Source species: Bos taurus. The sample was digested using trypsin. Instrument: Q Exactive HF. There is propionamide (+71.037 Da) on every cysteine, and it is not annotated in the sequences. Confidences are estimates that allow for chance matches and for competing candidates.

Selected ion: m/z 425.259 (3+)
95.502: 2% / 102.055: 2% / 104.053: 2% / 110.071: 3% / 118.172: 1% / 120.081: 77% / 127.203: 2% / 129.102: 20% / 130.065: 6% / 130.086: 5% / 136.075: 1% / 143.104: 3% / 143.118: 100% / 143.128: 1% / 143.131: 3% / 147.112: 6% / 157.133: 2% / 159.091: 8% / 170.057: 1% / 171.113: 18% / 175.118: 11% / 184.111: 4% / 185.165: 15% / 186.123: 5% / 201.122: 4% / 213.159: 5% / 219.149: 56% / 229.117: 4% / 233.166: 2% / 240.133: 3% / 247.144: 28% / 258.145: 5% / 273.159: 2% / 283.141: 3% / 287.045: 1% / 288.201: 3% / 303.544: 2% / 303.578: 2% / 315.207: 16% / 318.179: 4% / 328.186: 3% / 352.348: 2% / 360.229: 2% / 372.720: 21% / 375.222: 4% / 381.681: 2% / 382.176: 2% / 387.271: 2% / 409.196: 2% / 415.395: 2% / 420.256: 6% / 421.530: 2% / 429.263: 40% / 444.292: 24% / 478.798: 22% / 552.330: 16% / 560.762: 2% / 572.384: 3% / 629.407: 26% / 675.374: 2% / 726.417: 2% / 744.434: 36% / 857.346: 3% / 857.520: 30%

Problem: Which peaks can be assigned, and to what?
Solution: 175.118 -> y1 +R; 288.201 -> y2 +L; 387.271 -> y3 +V; 444.292 -> y4 +G; 572.384 -> y5 +K; 629.407 -> y6 +G; 315.207 -> y6 2+; 744.434 -> y7 +D; 372.720 -> y7 2+; 857.520 -> y8 +I; 429.263 -> y8 2+; 478.798 -> y9 2+ +V; 552.330 -> y10 2+ +F; 171.113 -> b2 +GL; 318.179 -> b3 +F; 726.417 -> y7-H2O; 420.256 -> y8-H2O 2+; 143.118 -> a2; 185.165 -> int(VI-CO); 186.123 -> int(GK); 201.122 -> int(ID-CO); 213.159 -> int(VI); 219.149 -> int(FV-CO); 229.117 -> int(ID); 247.144 -> int(FV); 328.186 -> int(VID); 360.229 -> int(LFV); 120.081 -> immonium F

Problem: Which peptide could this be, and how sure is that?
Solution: GLFVIDGKGVLR (0.99)

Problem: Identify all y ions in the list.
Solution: y1, y2, y3, y4, y5, y6, y7, y8, y9 and y10.

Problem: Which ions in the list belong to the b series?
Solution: b2 and b3.